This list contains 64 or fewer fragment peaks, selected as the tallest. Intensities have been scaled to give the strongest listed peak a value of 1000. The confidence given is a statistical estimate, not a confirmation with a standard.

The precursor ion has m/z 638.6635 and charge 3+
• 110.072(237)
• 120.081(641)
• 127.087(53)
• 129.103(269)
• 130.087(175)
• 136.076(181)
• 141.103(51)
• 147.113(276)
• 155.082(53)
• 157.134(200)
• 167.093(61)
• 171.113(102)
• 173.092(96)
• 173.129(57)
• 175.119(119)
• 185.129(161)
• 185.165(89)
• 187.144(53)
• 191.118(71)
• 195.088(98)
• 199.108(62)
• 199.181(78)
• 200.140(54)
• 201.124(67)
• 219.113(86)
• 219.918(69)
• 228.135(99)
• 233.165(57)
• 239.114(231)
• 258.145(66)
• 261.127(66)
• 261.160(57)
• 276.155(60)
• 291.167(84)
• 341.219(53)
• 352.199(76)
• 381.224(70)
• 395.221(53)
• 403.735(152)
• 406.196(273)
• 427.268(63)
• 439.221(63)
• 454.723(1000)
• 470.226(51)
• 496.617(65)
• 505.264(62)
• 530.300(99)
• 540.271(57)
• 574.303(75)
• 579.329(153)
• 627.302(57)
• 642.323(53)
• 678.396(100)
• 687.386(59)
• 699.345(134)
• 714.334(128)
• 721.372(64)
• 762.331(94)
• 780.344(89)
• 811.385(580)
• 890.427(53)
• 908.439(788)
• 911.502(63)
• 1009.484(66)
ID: IAK(+114.04)M(+15.99)LFATPPSSTYEK, probability 99%
Molecular formula: C86H136N20O27S
Monoisotopic mass: 1912.9605 Da
Matched intensity: 68%
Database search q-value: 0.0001
Taxon: Homo sapiens
Neutral mass: 1912.969 Da
Fragment ions:
y1	147.113
y2	276.155
y3	439.221
y4	540.271
y5	627.302
y6	714.334
y7	811.385
y7(2+)	406.196
y8	908.439
y8(2+)	454.723
y9	1009.484
b2	185.129
b3	427.268
b4	574.303
b5	687.386
y1-H2O	129.103
y1-NH3	130.087
y2-H2O	258.145
y8-H2O	890.427
a2	157.134
int AT-H2O	155.082
int TP-CO	171.113
int AT	173.092
int FA-CO	191.118
int TP	199.108
int FA	219.113
int LF-CO	233.165
int M(+15.99)L	261.127
int LF	261.160
int PPSST	470.226
imm F	120.081
imm Y	136.076

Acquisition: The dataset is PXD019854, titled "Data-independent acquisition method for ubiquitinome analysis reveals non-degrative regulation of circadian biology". The sample is from Homo sapiens. The study develops a data-independent acquisition workflow for antibody-enriched diGly (ubiquitin remnant) peptides and applies it to TNF signaling and the circadian ubiquitinome in human cell lines. Experimental condition: strain: U2OS; material: cells; treatment: MG132 (proteasome inhibitor); dose: 10 µM; time: 4 h; medium: DMEM with 10% fetal bovine serum; extract: diGly (K-ε-GG) antibody enrichment; fraction: pool P2. The proteins underwent trypsin digestion. The fragmentation method was HCD, and the measurements were made on Q Exactive.